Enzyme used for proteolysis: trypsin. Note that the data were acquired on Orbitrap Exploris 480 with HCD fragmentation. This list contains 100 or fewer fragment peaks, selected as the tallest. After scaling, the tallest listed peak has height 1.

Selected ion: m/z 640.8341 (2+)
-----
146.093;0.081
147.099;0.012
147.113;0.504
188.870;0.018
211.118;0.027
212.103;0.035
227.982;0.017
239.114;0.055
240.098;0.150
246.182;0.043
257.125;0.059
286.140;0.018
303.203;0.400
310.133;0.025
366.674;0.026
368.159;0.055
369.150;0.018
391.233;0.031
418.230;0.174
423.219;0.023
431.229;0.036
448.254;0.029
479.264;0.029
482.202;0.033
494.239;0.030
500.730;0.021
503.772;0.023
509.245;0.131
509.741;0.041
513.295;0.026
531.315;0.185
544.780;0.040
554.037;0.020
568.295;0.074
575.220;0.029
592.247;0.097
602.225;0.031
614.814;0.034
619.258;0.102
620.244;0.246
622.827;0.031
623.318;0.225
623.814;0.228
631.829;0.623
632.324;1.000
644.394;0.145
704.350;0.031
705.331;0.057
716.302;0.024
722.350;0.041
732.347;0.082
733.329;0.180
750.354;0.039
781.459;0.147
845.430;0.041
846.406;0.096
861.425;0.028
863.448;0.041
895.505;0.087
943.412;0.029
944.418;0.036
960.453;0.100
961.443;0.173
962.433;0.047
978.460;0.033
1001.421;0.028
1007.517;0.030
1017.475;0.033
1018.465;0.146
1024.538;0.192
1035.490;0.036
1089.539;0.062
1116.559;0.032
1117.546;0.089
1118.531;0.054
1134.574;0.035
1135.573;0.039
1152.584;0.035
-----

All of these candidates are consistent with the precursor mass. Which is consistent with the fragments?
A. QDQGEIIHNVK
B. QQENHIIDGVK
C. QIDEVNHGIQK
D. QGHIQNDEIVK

B (QQENHIIDGVK).

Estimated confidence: 99%
Assigned peaks:
y1 147.113
b2-H2O 239.114
b2-NH3 240.098
y2 246.182
b2 257.125
internal IDG 286.140
y3 303.203
b5-H2O++ 310.133
b6-H2O++ 366.674
b3-H2O 368.159
y7++ 391.233
y4 418.230
b7-H2O++ 423.219
y8++ 448.254
internal HIID 479.264
b4-H2O 482.202
internal ENHI 494.239
y9-H2O++ 503.772
b9-H2O++ 509.245
b9-NH3++ 509.741
y5 531.315
y10-NH3++ 568.295
b5-H2O 619.258
b5-NH3 620.244
prec-H2O++ 631.829
prec-NH3++ 632.324
y6 644.394
b6-H2O 732.347
b6-NH3 733.329
b6 750.354
y7 781.459
b7-H2O 845.430
b7-NH3 846.406
b7 863.448
y8 895.505
b8-H2O 960.453
b8-NH3 961.443
b8 978.460
y9-NH3 1007.517
b9-H2O 1017.475
b9-NH3 1018.465
y9 1024.538
b9 1035.490
b10-H2O 1116.559
y10-NH3 1135.573